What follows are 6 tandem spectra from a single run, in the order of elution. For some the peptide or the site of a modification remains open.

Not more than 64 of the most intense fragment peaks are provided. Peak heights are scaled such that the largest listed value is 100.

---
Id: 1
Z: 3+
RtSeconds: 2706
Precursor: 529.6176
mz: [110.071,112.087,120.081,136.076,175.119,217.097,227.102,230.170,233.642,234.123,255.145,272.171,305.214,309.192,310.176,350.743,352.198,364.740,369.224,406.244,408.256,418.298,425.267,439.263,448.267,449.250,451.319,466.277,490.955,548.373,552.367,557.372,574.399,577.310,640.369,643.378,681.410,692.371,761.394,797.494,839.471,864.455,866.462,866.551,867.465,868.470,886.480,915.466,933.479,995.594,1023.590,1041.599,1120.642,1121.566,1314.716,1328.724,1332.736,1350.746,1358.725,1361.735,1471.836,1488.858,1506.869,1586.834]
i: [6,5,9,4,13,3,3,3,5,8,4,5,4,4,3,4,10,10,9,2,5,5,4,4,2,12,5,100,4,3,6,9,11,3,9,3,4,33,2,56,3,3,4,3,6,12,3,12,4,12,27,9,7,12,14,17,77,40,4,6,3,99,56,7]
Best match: [TMTpro]-LRPGS[Phospho]PEPPPR (99%)
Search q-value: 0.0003; Protein: Dendrin (Ddn, P50617); Location: 73-83; Observed mass: 1585.831 Da; Stretches of unproven order: P3-G4, P6-E7
Fragment ions: 175.12 (y1), 272.17 (y2), 369.22 (y3), 466.28 (y4), 233.64 (y4++), 692.37 (y6), 418.30 (b1), 574.40 (b2), 364.74 (b4++), 1121.57 (b7), 255.15 (y2-NH3), 352.20 (y3-NH3), 448.27 (y4-H2O), 449.25 (y4-NH3), 577.31 (y5-H2O), 761.39 (y7-H3PO4), 915.47 (y9-H3PO4), 557.37 (b2-NH3), 797.49 (b5-H3PO4), 1023.59 (b7-H3PO4), 1120.64 (b8-H3PO4), 1586.83 (p), 227.10 (int PE), 112.09 (R-NH3 immonium), 305.21 (whole tag)

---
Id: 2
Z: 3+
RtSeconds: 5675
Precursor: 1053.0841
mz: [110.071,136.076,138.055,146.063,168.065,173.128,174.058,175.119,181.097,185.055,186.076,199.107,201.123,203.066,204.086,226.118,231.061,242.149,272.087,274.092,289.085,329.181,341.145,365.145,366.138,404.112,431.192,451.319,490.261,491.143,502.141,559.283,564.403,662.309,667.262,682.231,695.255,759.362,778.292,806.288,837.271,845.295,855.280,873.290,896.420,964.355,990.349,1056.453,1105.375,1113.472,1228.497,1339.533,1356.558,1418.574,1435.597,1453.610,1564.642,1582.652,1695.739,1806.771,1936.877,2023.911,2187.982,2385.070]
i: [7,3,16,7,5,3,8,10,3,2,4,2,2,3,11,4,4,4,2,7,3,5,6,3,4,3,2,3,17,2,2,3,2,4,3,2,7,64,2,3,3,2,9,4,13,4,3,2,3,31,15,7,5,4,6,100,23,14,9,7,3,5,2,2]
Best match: [Acetyl]-MDDSDS[Phospho]PTYSLQIEPQDGC[Carbamidomethyl]HPGDSVER (95%)
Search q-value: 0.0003; Protein: Consortin, connexin sorting protein (Cnst, A0A8I5ZKG8); Location: 84-110; Observed mass: 3156.230 Da; Stretches of unproven order: D5-S6, P7-Y9, L11-Q12, G22-D23, S24-E26
Fragment ions: 175.12 (y1), 490.26 (y4), 662.31 (y6), 759.36 (y7), 896.42 (y8), 1056.45 (y9), 1113.47 (y10), 1228.50 (y11), 1356.56 (y12), 1453.61 (y13), 1582.65 (y14), 1695.74 (y15), 1936.88 (y17), 2023.91 (y18), 2385.07 (y21), 174.06 (b1), 289.09 (b2), 404.11 (b3), 491.14 (b4), 1339.53 (y12-NH3), 1435.60 (y13-H2O), 1564.64 (y14-H2O), 1806.77 (y16-NH3), 873.29 (b8-H3PO4), 146.06 (a1), 173.13 (int SL-CO), 181.10 (int PT-H2O), 185.06 (int DS-H2O), 199.11 (int PT), 201.12 (int SL), 203.07 (int DS), 226.12 (int PQ), 231.06 (int DD), 242.15 (int LQ), 329.18 (int SLQ), 341.15 (int PQD), 695.26 (int PQDGC[Carbamidomethyl]H), 110.07 (H immonium), 136.08 (Y immonium)

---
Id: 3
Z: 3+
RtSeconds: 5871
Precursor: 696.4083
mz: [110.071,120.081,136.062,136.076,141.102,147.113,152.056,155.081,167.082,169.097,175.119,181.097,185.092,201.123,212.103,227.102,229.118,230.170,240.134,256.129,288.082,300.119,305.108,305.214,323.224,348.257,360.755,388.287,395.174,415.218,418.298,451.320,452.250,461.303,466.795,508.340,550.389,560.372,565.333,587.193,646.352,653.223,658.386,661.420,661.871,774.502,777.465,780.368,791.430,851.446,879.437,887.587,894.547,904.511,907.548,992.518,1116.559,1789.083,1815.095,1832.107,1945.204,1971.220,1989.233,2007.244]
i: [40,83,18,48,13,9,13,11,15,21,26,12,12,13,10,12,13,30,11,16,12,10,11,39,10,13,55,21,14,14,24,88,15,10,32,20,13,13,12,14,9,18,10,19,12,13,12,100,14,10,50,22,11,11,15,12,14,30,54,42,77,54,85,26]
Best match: [TMTpro]-IAATILTS[Phospho]PDLRK[TMTpro] (90%) or [TMTpro]-IAATILT[Phospho]SPDLRK[TMTpro] (10%)
Observed mass: 2086.203 Da; Stretches of unproven order: T7-S8, P9-D10, L11-R12
Fragment ions (first sequence): 451.32 (y1), 360.76 (y3++), 466.80 (y5++), 418.30 (b1), 560.37 (b3), 661.42 (b4), 774.50 (b5), 887.59 (b6), 791.43 (y11-NH3++), 305.21 (whole tag)

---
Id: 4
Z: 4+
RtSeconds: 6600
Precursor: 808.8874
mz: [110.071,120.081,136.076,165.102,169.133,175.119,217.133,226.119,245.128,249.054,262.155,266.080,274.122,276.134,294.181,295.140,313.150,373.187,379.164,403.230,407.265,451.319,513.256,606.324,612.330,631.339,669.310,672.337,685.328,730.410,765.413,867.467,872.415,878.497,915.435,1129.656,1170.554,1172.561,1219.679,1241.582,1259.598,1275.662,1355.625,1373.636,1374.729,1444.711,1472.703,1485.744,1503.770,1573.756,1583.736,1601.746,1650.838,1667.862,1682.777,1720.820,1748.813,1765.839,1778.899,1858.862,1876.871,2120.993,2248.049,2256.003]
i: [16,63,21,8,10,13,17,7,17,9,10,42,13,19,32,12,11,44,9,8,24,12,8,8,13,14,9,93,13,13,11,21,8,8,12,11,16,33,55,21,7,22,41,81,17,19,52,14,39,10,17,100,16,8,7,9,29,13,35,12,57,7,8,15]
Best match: [TMTpro]-RSSAGS[Phospho]LESNVEFQPFQPSQPPVLC[Carbamidomethyl]S (50%) or [TMTpro]-RSS[Phospho]AGSLESNVEFQPFQPSQPPVLC[Carbamidomethyl]S (20%) or [TMTpro]-RS[Phospho]SAGSLESNVEFQPFQPSQPPVLC[Carbamidomethyl]S (15%)
Protein: IQ motif and SEC7 domain-containing protein 1 (Iqsec1, A0A0G2JUG7); Location: 937-962; Observed mass: 3231.520 Da
Fragment ions (first sequence): 266.08 (y2), 379.16 (y3), 672.34 (y6), 1172.56 (b8), 1259.60 (b9), 1373.64 (b10), 1472.70 (b11), 1601.75 (b12), 1748.81 (b13), 1876.87 (b14), 2120.99 (b16), 513.26 (b7-H2O++), 1241.58 (b9-H2O), 1275.66 (b10-H3PO4), 1355.63 (b10-H2O), 1374.73 (b11-H3PO4), 1503.77 (b12-H3PO4), 1583.74 (b12-H2O), 1650.84 (b13-H3PO4), 1778.90 (b14-H3PO4), 1858.86 (b14-H2O), 1444.71 (a11), 1573.76 (a12), 1720.82 (a13), 217.13 (int PF-CO), 226.12 (int QP), 245.13 (int PF), 274.12 (int LC[Carbamidomethyl]), 276.13 (int FQ), 294.18 (int PPV), 295.14 (int QPS-H2O), 313.15 (int QPS), 373.19 (int FQP), 407.27 (int PPVL), 606.32 (int PSQPPV), 685.33 (int PFQPSQ), 120.08 (F immonium)

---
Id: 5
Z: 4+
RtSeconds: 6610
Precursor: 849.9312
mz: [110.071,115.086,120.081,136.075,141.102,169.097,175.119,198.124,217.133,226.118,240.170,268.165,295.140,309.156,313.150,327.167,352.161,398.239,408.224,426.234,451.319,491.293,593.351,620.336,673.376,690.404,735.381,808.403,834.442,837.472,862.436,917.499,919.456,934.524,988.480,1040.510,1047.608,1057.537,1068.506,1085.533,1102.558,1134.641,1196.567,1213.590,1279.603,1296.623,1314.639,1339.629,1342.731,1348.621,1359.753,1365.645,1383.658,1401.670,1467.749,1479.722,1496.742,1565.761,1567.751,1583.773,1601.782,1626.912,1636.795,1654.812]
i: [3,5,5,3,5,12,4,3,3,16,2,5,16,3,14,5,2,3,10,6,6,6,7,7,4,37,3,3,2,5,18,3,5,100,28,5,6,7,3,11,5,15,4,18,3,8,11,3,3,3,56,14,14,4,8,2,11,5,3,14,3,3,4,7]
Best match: [TMTpro]-WENQGS[Phospho]PQTSLSAPAVPQSLPFPPALHR (98%)
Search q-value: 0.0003; Protein: Membrane-associated guanylate kinase, WW and PDZ domain-containing protein 2 (Magi2, O88382); Location: 698-725; Observed mass: 3395.696 Da; Stretches of unproven order: N3-Q4, S6-A13, P14-V16, P17-Q18, P24-H27
Fragment ions: 175.12 (y1), 593.35 (y5), 690.40 (y6), 837.47 (y7), 934.52 (y8), 1047.61 (y9), 1134.64 (y10), 1359.75 (y12), 1626.91 (y15), 491.29 (b1), 620.34 (b2), 862.44 (b4), 919.46 (b5), 673.38 (y6-NH3), 917.50 (y8-NH3), 1342.73 (y12-NH3), 988.48 (b6-H3PO4), 1085.53 (b7-H3PO4), 1213.59 (b8-H3PO4), 1314.64 (b9-H3PO4), 1401.67 (b10-H3PO4), 1601.78 (b12-H3PO4), 834.44 (a4), 141.10 (int AP-CO), 169.10 (int AP), 198.12 (int PQ-CO), 226.12 (int PQ), 268.17 (int PAV), 295.14 (int PQS-H2O), 309.16 (int PQT-H2O), 313.15 (int PQS), 327.17 (int PQT), 426.23 (int PQSL), 110.07 (H immonium), 120.08 (F immonium)

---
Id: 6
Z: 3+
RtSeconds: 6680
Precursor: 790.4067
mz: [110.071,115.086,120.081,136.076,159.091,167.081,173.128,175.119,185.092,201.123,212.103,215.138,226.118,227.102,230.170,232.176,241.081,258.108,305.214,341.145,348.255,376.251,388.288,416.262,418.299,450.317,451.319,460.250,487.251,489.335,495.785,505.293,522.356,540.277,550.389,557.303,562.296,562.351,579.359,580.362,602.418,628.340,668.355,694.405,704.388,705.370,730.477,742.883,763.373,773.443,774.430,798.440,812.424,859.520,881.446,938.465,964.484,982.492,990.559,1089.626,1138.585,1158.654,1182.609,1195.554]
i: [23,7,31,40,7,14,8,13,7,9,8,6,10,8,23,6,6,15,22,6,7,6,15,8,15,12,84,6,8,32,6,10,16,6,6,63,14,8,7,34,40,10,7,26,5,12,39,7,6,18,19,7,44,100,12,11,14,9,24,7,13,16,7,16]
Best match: [TMTpro]-LAIQEMVSLTS[Phospho]PSAPPTSR (95%)
Observed mass: 2368.198 Da; Stretches of unproven order: S8-S11, P12-S13, P16-S18
Fragment ions: 175.12 (y1), 460.25 (y4), 557.30 (y5), 628.34 (y6), 812.42 (y8), 418.30 (b1), 489.34 (b2), 602.42 (b3), 730.48 (b4), 859.52 (b5), 990.56 (b6), 1089.63 (b7), 540.28 (y5-NH3), 881.45 (y9-H3PO4), 982.49 (y10-H3PO4), 1182.61 (y12-H3PO4), 1158.65 (b8-H2O), 167.08 (int PS-H2O), 173.13 (int SL-CO), 185.09 (int PS), 201.12 (int SL), 215.14 (int LT), 258.11 (int QE), 305.21 (whole tag)

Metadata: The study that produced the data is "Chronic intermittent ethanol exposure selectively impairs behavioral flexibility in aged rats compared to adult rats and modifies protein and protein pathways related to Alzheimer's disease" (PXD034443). The sample analysed here came from Rattus norvegicus. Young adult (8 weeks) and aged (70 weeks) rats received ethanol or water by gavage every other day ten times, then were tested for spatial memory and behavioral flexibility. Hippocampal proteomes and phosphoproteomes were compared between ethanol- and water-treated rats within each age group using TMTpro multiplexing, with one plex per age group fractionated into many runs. Recorded for this sample: material: hippocampus; time: young adult (8 weeks old at start); extract: phosphopeptide enrichment; tmt mix: ethanol gavage and water gavage rats; fraction: 3. The proteins were cleaved with trypsin. MS instrument: Q Exactive HF.